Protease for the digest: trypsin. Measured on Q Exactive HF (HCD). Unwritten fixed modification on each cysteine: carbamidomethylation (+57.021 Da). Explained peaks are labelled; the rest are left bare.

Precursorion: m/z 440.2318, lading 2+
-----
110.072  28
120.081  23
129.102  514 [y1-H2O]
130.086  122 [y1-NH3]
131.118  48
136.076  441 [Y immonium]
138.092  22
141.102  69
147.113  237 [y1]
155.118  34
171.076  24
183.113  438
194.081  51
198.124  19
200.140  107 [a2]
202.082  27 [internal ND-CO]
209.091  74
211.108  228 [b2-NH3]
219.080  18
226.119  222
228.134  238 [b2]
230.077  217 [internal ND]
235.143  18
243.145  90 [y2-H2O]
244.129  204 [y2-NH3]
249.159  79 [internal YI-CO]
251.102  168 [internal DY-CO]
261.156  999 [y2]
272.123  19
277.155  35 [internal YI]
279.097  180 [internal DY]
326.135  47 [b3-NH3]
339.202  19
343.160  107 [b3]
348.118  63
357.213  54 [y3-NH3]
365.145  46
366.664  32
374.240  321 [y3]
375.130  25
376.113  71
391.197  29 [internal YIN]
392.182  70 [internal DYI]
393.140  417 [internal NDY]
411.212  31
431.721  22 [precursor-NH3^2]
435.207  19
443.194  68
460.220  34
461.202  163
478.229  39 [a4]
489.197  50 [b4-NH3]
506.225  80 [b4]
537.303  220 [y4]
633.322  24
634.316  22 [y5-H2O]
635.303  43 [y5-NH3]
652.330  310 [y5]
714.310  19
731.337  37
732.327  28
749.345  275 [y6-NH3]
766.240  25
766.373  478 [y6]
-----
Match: LNDYINK (99%)
Molecular formula: C39H62N10O13
Calculated monoisotopic mass: 878.4498 Da
Precursor mass error: -0.8 ppm
Matched intensity: 78%
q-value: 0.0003
Observed mass: 878.449 Da
Order not fixed by the main ion series: none